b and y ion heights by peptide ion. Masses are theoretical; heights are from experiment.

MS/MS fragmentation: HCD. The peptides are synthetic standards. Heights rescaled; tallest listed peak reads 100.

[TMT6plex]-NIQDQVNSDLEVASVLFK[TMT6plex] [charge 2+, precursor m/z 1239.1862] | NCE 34
344.213(33%) = b(1)
376.276(54%) = y(1)
457.297(38%) = b(2)
523.344(56%) = y(2)
585.356(27%) = b(3)
636.428(56%) = y(3)
700.383(100%) = b(4)
735.497(18%) = y(4)
822.529(33%) = y(5)
828.441(43%) = b(5)
893.566(37%) = y(6)
927.510(42%) = b(6)
992.634(18%) = y(7)
1041.553(20%) = b(7)
1121.677(15%) = y(8)
1128.585(8%) = b(8)
1234.761(28%) = y(9)
1243.612(37%) = b(9)
1349.788(10%) = y(10)
1356.696(17%) = b(10)
1436.820(10%) = y(11)
1485.738(20%) = b(11)
1550.863(25%) = y(12)
1649.931(6%) = y(13)
1655.844(7%) = b(13)
1777.990(8%) = y(14)

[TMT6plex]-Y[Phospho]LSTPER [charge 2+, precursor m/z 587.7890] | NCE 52
175.119(100%) = y(1)
304.162(5%) = y(2)
401.214(27%) = y(3)
473.200(78%) = b(1)
502.262(4%) = y(4)
586.284(23%) = b(2)
589.294(6%) = y(5)
673.316(15%) = b(3)
702.378(4%) = y(6)
774.364(2%) = b(4)

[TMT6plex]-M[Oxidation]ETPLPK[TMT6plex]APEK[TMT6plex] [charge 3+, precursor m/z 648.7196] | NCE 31
376.276(13%) = y(1)
377.206(10%) = b(1)
505.318(2%) = y(2)
506.248(11%) = b(2)
564.363(100%) = y(6)++
602.371(60%) = y(3)
607.296(16%) = b(3)
620.905(3%) = y(7)++
636.375(30%) = b(7)++
669.431(59%) = y(8)++
671.894(46%) = b(8)++
673.408(28%) = y(4)
719.955(30%) = y(9)++
784.477(18%) = y(10)++
817.433(20%) = b(5)
1127.719(13%) = y(6)